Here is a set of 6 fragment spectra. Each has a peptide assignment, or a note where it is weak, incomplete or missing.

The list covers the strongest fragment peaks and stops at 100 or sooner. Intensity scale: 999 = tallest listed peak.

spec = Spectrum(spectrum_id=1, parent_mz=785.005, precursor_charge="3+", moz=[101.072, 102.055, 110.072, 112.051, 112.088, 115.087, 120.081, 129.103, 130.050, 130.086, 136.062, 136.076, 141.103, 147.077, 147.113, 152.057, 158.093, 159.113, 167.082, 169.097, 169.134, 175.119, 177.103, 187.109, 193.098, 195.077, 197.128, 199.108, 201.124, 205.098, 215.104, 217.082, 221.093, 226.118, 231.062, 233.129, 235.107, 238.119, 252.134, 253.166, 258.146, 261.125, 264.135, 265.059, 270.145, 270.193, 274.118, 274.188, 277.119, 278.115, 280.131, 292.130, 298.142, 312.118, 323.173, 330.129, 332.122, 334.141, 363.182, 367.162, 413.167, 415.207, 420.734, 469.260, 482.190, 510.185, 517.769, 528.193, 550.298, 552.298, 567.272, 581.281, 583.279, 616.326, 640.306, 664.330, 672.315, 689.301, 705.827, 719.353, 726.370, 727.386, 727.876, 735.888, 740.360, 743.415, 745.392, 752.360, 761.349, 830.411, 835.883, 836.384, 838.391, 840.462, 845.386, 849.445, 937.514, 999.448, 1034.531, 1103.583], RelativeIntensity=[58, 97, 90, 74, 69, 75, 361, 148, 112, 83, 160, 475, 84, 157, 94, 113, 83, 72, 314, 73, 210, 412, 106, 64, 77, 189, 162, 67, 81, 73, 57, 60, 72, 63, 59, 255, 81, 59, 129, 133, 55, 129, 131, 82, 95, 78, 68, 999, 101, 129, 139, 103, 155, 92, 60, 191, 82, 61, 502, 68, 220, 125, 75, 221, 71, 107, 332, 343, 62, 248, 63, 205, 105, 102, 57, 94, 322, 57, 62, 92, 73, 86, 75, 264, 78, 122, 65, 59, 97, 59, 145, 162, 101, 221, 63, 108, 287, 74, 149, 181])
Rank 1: (pyro)-QSVDDFEGYGAPS(ph)PPPKEDVR (0.99)
Intensity explained: 42%; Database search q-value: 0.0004; Protein match: Protein kinase C-like (NCU06544, P87253)
Peak assignments: y(2) at 274.188, Imm-Y at 136.076, y(1) at 175.119, Imm-F at 120.081, b(5) at 528.193, y(8) at 937.514, y(10)-H3PO4^2 at 552.298, y(8)^2 at 469.260, y(7) at 840.462, b(4) at 413.167, int. VDD at 330.129, y(10)-H3PO4 at 1103.583, b(3) at 298.142, b(3)-H2O at 280.131, int. GYG at 278.115, y(6) at 743.415, b(5)-H2O at 510.185, int. YGA at 292.130, y(12)-H3PO4^2 at 616.326, Imm-E at 102.055, a(3) at 270.145, int. PPPKED at 664.330, y(1)-NH3 at 158.093, y(7)^2 at 420.734, y(6)-NH3 at 726.370, Imm-R-NH3 at 112.088, int. GAP at 226.118, int. FEG at 334.141, precursor-H3PO4^3 at 752.360, Imm-Q at 101.072

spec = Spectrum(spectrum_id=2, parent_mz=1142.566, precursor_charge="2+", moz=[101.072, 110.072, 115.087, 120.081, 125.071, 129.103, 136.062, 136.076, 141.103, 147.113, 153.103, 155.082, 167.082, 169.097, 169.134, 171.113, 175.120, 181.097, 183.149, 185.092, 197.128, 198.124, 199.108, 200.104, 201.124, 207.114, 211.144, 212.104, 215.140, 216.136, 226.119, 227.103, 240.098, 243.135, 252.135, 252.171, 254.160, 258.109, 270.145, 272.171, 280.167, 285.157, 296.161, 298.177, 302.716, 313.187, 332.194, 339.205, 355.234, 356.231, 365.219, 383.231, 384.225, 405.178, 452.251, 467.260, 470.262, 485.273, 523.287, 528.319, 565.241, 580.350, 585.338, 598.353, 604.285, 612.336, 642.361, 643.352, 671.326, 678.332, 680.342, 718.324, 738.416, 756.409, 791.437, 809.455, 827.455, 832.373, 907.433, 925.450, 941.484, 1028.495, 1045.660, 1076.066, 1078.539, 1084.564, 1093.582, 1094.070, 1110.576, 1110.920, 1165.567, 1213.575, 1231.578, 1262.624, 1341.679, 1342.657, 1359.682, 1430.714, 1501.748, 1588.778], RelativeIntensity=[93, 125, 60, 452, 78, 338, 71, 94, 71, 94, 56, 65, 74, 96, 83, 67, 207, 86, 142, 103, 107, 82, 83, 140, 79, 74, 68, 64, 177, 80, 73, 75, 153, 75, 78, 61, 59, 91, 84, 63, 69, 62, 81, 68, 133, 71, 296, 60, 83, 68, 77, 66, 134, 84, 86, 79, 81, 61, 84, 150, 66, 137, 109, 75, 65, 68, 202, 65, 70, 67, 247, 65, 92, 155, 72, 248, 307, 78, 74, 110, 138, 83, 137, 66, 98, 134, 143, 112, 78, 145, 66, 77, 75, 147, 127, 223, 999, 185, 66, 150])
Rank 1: KSS(ph)VTISAAPPSHNANGGPVGGAK (0.70) or KS(ph)SVTISAAPPSHNANGGPVGGAK (0.10) or KSSVT(ph)ISAAPPSHNANGGPVGGAK (0.05)
Protein match: MIF4G domain-containing protein (NCU07868, U9WGE0)
Peak assignments for the first candidate: y(15) at 1359.682, y(1)-H2O at 129.103, b(9)-H3PO4 at 827.455, y(4) at 332.194, y(15)^2 at 680.342, y(15)-NH3 at 1342.657, y(8) at 642.361, y(16) at 1430.714, int. TI at 215.140, y(9) at 756.409, y(18) at 1588.778, y(6) at 528.319, y(14) at 1262.624, precursor-H3PO4^2 at 1093.582, y(11) at 941.484, b(4)-H3PO4 at 384.225, y(15)-H2O at 1341.679, Imm-H at 110.072, b(9) at 925.450, y(7) at 585.338, int. PV at 197.128, int. PS at 185.092, y(12) at 1078.539, int. AP at 169.097, y(1) at 147.113, b(2)-NH3 at 199.108, int. PV-CO at 169.134, b(2)-H2O at 198.124, b(2) at 216.136, y(2)-NH3 at 201.124, b(6)-H3PO4 at 598.353, int. PS-H2O at 167.082, b(9)-H2O at 907.433, int. AP-CO at 141.103, y(15)-H2O^2 at 671.326, b(6)-H2O at 678.332, y(17) at 1501.748, b(5)-H2O at 565.241, y(13) at 1165.567, int. GP at 155.082, int. PPSHNA at 604.285, int. GGP at 212.104, b(3)-H3PO4 at 285.157, b(5)-H3PO4 at 485.273

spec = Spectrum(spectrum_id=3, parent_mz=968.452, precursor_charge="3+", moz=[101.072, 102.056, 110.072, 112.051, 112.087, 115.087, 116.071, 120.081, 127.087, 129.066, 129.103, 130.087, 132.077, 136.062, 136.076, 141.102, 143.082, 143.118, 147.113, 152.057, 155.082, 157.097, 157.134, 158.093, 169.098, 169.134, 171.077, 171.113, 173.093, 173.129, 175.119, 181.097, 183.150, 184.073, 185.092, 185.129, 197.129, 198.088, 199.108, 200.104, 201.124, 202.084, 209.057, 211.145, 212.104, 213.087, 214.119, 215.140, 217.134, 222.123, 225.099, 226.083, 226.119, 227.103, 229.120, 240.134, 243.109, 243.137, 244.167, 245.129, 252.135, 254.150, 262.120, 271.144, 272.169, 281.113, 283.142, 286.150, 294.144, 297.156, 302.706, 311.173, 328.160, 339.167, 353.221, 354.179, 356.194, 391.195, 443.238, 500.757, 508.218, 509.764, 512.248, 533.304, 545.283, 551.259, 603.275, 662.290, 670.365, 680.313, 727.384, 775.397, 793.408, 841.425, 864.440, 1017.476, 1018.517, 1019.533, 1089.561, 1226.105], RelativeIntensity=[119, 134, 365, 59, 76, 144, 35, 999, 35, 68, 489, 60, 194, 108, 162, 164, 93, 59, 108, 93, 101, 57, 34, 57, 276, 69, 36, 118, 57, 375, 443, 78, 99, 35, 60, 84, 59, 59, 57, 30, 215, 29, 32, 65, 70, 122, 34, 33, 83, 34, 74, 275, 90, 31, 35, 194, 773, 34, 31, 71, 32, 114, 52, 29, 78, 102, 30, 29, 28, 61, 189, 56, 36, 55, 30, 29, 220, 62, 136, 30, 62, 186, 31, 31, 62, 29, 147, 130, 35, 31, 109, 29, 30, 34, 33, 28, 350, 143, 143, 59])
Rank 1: NQIPTDGHATPTGS(ph)PFIAPGHGHGTVTR (0.40) or NQIPTDGHAT(ph)PTGSPFIAPGHGHGTVTR (0.30) or NQIPTDGHATPT(ph)GSPFIAPGHGHGTVTR (0.10) or NQIPT(ph)DGHATPTGSPFIAPGHGHGTVTR (0.10)
Protein match: AMP deaminase (NCU02979, F5HH09)
Peak assignments for the first candidate: Imm-F at 120.081, b(2) at 243.109, y(1) at 175.119, Imm-H at 110.072, y(10) at 1018.517, b(2)-NH3 at 226.083, b(3) at 356.194, y(10)^2 at 509.764, y(11) at 1089.561, Imm-Q at 101.072, y(7) at 727.384, int. APG at 226.119, Imm-R-NH3 at 112.087, b(2)-H2O at 225.099, y(11)^2 at 545.283, int. PTDGH at 508.218, y(1)-NH3 at 158.093, b(3)-NH3 at 339.167, y(6) at 670.365, y(8) at 864.440, b(14)-H3PO4^2 at 680.313, y(5) at 533.304, y(10)-H2O^2 at 500.757, b(10)-H2O at 1017.476

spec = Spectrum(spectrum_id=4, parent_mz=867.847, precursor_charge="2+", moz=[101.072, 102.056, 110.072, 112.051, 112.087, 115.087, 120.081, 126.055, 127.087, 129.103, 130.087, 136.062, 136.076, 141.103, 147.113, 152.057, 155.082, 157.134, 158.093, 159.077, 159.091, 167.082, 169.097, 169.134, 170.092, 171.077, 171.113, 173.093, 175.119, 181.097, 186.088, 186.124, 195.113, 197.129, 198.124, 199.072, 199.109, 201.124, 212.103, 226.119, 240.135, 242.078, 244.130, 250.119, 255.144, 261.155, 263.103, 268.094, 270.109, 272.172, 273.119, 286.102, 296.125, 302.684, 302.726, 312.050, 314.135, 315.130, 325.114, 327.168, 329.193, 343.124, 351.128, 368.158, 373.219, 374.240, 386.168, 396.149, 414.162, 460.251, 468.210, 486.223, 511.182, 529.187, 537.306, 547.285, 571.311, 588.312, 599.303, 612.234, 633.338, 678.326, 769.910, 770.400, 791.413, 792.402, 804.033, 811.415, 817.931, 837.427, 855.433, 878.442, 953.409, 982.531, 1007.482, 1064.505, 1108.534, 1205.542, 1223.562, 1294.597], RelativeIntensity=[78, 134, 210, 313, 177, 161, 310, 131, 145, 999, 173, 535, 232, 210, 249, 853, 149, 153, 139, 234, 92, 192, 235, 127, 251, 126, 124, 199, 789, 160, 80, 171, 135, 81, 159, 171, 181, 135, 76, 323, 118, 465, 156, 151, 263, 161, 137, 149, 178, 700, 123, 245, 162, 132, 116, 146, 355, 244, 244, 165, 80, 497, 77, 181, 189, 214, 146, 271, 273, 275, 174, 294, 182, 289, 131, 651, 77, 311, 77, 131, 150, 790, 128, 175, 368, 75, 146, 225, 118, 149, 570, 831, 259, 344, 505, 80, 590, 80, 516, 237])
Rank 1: GS(ph)DTADTESIMSSTPR (0.75) or GSDT(ph)ADTESIMSSTPR (0.25)
Protein match: Cell cycle inhibitor Nif1 (NCU08606, V5IRB8)
Peak assignments for the first candidate: y(8) at 878.442, y(6) at 678.326, y(1) at 175.119, y(2) at 272.172, y(5) at 547.285, y(10) at 1108.534, y(11) at 1223.562, y(9) at 1007.482, b(4)-H3PO4 at 343.124, b(3)-H3PO4 at 242.078, y(7) at 791.413, b(6)-H3PO4 at 529.187, y(4) at 460.251, b(5)-H3PO4 at 414.162, y(2)-NH3 at 255.144, y(12) at 1294.597, y(3) at 373.219, Imm-R-NH3 at 112.087, y(1)-NH3 at 158.093, Imm-E at 102.056, y(11)-H2O at 1205.542

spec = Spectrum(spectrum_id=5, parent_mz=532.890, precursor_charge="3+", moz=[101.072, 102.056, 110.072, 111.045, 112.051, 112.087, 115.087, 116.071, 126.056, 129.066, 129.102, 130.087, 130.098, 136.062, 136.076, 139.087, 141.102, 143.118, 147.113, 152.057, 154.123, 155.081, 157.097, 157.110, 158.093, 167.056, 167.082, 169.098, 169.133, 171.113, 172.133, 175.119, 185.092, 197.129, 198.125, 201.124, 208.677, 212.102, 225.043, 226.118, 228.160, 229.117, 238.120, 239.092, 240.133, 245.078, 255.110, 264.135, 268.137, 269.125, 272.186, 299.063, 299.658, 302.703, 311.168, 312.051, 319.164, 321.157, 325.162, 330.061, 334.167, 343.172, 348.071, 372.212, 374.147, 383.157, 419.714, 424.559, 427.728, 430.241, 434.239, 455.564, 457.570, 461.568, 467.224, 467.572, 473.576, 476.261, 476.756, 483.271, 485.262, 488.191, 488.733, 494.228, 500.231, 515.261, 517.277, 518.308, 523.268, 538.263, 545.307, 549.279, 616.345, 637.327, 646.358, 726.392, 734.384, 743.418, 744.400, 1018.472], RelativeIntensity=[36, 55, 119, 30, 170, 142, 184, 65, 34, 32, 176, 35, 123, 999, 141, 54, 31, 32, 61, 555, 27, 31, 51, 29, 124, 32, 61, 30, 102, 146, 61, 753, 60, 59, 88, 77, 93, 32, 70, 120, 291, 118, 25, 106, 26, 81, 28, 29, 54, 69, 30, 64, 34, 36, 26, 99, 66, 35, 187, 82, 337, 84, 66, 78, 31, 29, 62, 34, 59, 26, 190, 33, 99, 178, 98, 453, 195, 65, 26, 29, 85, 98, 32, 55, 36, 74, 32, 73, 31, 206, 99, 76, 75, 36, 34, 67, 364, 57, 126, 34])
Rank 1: ERS(ph)SRS(ph)PVAYER (0.50) or ERSS(ph)RS(ph)PVAYER (0.45)
Protein match: Uncharacterized protein (NCU05265, Q7S8C0)
Peak assignments for the first candidate: y(1) at 175.119, y(6) at 734.384, y(4) at 538.263, Imm-R-NH3 at 112.087, Imm-Y at 136.076, y(1)-NH3 at 158.093, y(3) at 467.224, b(2)-NH3 at 269.125, y(5)^2 at 319.164, a(1) at 102.056, b(2)-H2O at 268.137, y(5) at 637.327, precursor-H3PO4^3 at 500.231, b(5)-H3PO4^2 at 299.658, b(6)-H3PO4^2 at 383.157, y(1)-H2O at 157.110

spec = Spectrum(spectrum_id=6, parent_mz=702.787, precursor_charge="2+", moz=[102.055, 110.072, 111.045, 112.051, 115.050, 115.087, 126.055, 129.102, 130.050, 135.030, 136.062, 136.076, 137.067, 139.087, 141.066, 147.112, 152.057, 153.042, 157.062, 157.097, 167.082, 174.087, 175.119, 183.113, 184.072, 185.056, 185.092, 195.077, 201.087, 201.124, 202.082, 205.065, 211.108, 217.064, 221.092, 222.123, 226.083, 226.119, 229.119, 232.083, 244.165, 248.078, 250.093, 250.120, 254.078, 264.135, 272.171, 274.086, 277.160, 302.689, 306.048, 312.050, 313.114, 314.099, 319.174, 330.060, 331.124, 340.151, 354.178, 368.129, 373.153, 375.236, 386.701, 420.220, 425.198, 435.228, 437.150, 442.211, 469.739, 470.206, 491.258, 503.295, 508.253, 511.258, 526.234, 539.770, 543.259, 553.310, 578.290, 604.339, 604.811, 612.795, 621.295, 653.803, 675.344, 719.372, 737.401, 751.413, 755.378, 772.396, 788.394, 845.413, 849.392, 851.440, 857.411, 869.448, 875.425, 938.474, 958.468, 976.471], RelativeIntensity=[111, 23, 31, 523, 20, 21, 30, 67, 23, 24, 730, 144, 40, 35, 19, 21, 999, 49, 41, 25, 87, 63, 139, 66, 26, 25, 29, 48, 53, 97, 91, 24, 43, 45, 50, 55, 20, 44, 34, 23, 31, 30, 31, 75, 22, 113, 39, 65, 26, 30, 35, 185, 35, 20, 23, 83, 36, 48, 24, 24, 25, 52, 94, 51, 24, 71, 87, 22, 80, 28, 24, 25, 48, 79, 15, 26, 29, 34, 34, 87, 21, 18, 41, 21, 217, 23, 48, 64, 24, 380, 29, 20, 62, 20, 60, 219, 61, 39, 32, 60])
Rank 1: NSET(ph)SSDTQSIR (0.35) or NSETS(ph)SDTQSIR (0.30) or NSETSS(ph)DTQSIR (0.20)
Protein match: M protein, serotype 2.1 (NCU08962, Q7S7F2)
Peak assignments for the first candidate: y(1) at 175.119, Imm-E at 102.055, b(2) at 202.082, y(5) at 604.339, a(2) at 174.087, y(8)-H2O at 875.425, y(9)-H3PO4 at 976.471, y(3) at 375.236, b(3) at 331.124, b(3)-H2O at 313.114, y(7)-H2O at 788.394, b(2)-H2O at 184.072, y(4) at 503.295, b(2)-NH3 at 185.056, y(6) at 719.372, precursor-H3PO4^2 at 653.803, b(3)-NH3 at 314.099

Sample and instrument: The origin of the sample is Neurospora crassa. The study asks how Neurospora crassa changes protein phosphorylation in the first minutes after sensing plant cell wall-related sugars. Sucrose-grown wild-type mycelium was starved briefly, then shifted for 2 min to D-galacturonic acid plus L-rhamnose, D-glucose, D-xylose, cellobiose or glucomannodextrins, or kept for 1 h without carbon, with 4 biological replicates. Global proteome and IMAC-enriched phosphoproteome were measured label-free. Protein cleavage by trypsin. Note that the instrument was Q Exactive.